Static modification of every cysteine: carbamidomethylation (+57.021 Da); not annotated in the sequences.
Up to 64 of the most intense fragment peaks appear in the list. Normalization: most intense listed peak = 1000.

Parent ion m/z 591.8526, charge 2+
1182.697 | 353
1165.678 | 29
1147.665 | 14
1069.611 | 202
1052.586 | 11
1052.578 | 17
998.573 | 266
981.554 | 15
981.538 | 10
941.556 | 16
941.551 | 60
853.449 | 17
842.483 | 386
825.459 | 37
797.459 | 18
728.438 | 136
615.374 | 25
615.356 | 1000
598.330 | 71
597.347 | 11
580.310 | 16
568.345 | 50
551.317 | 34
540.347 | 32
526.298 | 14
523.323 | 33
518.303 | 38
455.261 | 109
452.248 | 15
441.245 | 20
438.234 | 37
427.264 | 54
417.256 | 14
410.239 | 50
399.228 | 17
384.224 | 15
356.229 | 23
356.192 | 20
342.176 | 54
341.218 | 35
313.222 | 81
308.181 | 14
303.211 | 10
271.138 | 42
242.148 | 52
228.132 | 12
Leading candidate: IAGVNIPTNKR
Est. probability: 99%
Monoisotopic mass: 1181.6881 Da
Bond coverage: 9 of 10
Protein match: Small ribosomal subunit protein uS13 (rpsM, B8H4F6)
Location: 4-14
Species: Caulobacter vibrioides
Order not fixed by the main ion series: K10-R11
Annotated peaks: 228.132 = internal NI, 242.148 = b3, 271.138 = internal GVN, 303.211 = y2, 308.181 = y5^2, 313.222 = a4, 341.218 = b4, 342.176 = internal AGVN, 384.224 = internal GVNI, 417.256 = y3, 427.264 = a5, 438.234 = b5-17, 441.245 = internal PTNK, 455.261 = b5, 518.303 = y4, 526.298 = y10-18^2, 540.347 = a6, 551.317 = b6-17, 568.345 = b6, 597.347 = y5-18, 598.330 = y5-17, 615.356 = y5, 728.438 = y6, 825.459 = y7-17, 842.483 = y7, 941.551 = y8, 981.554 = y9-17, 998.573 = y9, 1052.586 = y10-17, 1069.611 = y10, 1182.697 = precursor

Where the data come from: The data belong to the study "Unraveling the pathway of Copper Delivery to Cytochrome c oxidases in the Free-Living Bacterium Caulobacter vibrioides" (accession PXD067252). Sample: Caulobacter vibrioides NA1000. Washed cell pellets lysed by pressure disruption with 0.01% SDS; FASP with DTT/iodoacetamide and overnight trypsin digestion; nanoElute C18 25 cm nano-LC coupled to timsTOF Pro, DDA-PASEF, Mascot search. Recorded for this sample: strain: NA1000; material: whole cells. Cleaved with trypsin. Spectra were acquired on timsTOF Pro.